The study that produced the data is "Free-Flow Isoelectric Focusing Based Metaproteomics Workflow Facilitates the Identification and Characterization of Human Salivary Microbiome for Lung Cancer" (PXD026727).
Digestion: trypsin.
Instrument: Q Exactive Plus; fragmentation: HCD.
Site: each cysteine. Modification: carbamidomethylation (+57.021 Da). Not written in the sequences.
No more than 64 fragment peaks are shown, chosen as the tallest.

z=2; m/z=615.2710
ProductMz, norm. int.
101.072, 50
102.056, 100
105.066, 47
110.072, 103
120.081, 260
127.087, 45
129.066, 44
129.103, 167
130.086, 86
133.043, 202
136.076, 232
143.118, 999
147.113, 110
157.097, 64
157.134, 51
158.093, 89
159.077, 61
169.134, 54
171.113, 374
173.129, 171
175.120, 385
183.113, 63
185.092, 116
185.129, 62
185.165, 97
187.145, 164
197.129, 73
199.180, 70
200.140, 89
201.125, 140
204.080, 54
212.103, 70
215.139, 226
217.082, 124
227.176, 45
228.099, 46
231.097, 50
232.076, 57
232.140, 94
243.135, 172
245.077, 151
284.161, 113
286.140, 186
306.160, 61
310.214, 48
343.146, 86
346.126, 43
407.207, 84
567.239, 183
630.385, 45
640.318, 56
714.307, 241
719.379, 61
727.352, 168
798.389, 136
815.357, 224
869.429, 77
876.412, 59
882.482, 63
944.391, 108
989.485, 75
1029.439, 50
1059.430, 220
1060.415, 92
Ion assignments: {"175.12": "y1", "306.16": "y2", "407.21": "y3", "567.24": "y4", "714.31": "y5", "815.36": "y6", "944.39": "y7", "1059.43": "y8", "171.11": "b2", "286.14": "b3", "158.09": "y1-NH3", "143.12": "a2", "217.08": "int. DE-CO", "231.10": "int. ET", "245.08": "int. DE", "346.13": "int. DET", "102.06": "Imm-E", "120.08": "Imm-F", "133.04": "Imm-C(cam)"}
Candidates:
  GLDETFCTMR - very high
PTMs: only the fixed ones
Precursor error: +4.7 ppm
Intensity explained: 50%
Backbone bonds with an ion: 8 of 9
Specificity: one end was not made by the enzyme
Order taken from the database: G1-L2